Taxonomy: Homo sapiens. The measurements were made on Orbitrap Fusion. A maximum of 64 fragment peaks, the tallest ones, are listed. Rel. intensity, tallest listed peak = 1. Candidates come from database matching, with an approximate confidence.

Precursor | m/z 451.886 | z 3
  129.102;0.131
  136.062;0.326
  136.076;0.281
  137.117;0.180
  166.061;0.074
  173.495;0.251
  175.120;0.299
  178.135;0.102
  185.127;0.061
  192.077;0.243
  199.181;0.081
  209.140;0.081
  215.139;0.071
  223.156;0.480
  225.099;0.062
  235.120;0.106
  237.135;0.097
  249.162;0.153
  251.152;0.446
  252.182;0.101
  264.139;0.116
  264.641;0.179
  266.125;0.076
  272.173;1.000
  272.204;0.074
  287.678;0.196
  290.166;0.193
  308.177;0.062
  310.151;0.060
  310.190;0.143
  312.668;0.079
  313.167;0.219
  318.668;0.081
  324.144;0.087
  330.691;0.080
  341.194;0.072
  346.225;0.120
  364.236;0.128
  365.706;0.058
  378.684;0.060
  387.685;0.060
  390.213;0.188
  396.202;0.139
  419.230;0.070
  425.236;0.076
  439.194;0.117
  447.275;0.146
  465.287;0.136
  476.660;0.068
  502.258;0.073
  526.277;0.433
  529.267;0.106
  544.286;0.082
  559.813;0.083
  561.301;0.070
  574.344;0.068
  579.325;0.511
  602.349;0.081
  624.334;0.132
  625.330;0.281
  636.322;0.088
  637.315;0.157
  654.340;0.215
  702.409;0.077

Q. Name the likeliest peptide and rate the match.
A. HLLTHQGQS(+79.97)PR (99%)

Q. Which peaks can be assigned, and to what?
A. 175.120 is y1, 223.156 is a2, 251.152 is b2, 272.173 is y2, 341.194 is y3-H3PO4, 346.225 is b3-H2O, 364.236 is b3, 365.706 is b6++, 396.202 is y7-H3PO4++, 419.230 is precursor-H3PO4+++, 447.275 is b4-H2O, 465.287 is b4, 526.277 is y5-H3PO4, 559.813 is y10-H3PO4++, 574.344 is a5, 602.349 is b5, 654.340 is y6-H3PO4

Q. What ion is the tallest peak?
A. The signal at m/z 272.173 corresponds to y2, namely the last 2 residues (PR), charge 1+.

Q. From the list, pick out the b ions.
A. b2, b3, b4, b5 and b6.